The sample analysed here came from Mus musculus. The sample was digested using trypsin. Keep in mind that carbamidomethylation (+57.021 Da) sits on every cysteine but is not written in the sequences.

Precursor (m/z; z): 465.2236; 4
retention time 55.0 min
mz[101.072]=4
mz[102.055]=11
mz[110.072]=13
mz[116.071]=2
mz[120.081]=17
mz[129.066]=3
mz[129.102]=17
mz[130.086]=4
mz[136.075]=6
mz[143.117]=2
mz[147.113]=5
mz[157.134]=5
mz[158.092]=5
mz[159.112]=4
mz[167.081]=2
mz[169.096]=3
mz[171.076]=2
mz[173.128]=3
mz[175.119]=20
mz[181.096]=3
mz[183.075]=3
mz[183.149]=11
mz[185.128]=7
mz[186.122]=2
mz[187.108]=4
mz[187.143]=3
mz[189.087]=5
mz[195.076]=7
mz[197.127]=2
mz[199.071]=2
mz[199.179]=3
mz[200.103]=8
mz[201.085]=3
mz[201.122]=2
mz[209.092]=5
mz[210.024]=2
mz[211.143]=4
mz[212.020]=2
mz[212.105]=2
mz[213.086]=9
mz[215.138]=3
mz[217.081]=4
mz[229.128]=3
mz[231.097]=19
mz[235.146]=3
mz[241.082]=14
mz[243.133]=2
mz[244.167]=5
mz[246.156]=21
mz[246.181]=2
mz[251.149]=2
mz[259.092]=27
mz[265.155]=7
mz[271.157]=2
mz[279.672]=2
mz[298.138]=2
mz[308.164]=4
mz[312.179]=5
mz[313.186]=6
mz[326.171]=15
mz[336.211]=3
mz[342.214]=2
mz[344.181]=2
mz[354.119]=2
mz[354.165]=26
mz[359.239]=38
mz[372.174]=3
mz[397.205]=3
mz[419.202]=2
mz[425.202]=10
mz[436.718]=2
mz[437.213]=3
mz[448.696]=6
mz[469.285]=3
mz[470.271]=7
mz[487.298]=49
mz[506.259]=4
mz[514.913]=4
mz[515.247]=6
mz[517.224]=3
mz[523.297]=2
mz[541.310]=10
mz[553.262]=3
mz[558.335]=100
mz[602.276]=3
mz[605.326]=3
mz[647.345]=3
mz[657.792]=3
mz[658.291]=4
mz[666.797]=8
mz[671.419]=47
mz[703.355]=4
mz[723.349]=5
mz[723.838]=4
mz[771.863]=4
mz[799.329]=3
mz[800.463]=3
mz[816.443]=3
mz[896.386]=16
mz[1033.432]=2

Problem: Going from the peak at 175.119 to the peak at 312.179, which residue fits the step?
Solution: Peak-to-peak difference 137.060; matches histidine (H), residue mass 137.059.

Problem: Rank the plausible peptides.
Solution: VSEPIEGLHPNEDEHR
Reliability: near certain

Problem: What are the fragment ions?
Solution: 175.119 (y1); 312.179 (y2); 799.329 (y6); 896.386 (y7); 448.696 (y7++); 1033.432 (y8); 517.224 (y8++); 602.276 (y10++); 666.797 (y11++); 723.349 (y12++); 771.863 (y13++); 514.913 (y13+++); 187.108 (b2); 158.092 (y1-NH3); 212.105 (y3-H2O++); 657.792 (y11-H2O++); 658.291 (y11-NH3++); 169.096 (b2-H2O); 298.138 (b3-H2O); 159.112 (a2); 102.055 (imm. E); 110.072 (imm. H); 515.247 (y13+++ M+1)

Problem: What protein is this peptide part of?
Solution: Platelet glycoprotein 4 (Cd36, Q08857), residues 353 to 368.

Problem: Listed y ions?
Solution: y1, y2, y6, y7, y8, y10, y11, y12 and y13.

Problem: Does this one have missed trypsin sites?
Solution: No.

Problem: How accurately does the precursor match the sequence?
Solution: Compared with the calculated m/z (465.2236), the error amounts to 0.0 ppm.